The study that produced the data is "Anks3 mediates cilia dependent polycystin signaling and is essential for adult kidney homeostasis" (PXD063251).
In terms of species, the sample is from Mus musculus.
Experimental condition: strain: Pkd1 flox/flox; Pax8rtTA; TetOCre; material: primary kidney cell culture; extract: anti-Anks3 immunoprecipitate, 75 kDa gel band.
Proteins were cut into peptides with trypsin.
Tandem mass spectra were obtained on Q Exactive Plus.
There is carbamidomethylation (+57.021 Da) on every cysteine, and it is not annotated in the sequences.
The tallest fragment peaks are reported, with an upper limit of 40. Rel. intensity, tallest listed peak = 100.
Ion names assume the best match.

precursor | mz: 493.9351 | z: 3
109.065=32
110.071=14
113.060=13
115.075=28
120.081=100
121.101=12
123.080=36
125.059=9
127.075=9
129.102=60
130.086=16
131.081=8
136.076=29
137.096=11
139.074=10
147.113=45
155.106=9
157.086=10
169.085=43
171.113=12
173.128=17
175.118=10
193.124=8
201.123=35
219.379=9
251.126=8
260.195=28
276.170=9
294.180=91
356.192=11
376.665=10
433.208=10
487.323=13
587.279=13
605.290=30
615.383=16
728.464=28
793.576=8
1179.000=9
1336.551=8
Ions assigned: 129.102 [y1-H2O] | 130.086 [y1-NH3] | 136.076 [Imm-Y] | 147.113 [y1] | 171.113 [a2] | 260.195 [y2] | 356.192 [int(LQN)] | 433.208 [b4] | 487.323 [y4] | 587.279 [b6-H2O] | 605.290 [b6] | 615.383 [y5] | 728.464 [y6]
Likeliest peptide: PTYATAM[Oxidation]LQNLLK
Posterior probability: 99%
Lower-ranked matches: none close
Mods: oxidation on M7
Elemental formula: C66H110N16O20S
Theoretical neutral mass: 1478.7803 Da
Intensity explained: 36%
Backbone bonds with an ion: 7 of 12
Species: Mus musculus
Measured neutral mass: 1478.783 Da